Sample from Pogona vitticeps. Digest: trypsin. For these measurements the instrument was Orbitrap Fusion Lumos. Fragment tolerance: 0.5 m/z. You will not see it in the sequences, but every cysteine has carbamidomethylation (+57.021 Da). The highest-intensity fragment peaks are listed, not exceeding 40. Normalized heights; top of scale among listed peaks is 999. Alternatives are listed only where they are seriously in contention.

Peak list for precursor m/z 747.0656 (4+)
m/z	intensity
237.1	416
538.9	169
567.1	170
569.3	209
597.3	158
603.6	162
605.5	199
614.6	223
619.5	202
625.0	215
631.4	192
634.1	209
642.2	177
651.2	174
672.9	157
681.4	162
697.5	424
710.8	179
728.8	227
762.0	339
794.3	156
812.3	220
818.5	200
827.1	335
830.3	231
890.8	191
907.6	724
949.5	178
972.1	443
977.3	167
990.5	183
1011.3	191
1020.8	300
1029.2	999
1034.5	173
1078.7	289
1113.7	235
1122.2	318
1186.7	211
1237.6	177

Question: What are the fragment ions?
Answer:
mz,ion
818.5,y6
949.5,y7
1237.6,y9
619.5,y9 2+
697.5,y11 2+
762.0,y12 2+
827.1,y13 2+
907.6,y14 2+
605.5,y14 3+
972.1,y15 2+
1029.2,y16 2+
1078.7,y17 2+
1122.2,y18 2+
1186.7,y19 2+
830.3,b7
812.3,b7-H2O
237.1,a2

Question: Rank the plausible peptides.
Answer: TYADYESVNECMEGVCKMYEEHLK
Confidence: 99%

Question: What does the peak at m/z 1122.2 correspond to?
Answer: The ion y18 2+ gives the peak at m/z 1122.2; it corresponds to the last 18 residues (SVNECMEGVCKMYEEHLK), charge 2+.

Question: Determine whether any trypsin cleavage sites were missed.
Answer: It contains 1, located after K17.

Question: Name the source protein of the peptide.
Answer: Enhancer of rudimentary homolog (ERH, A0A6J0T6I7), residues 18 to 41.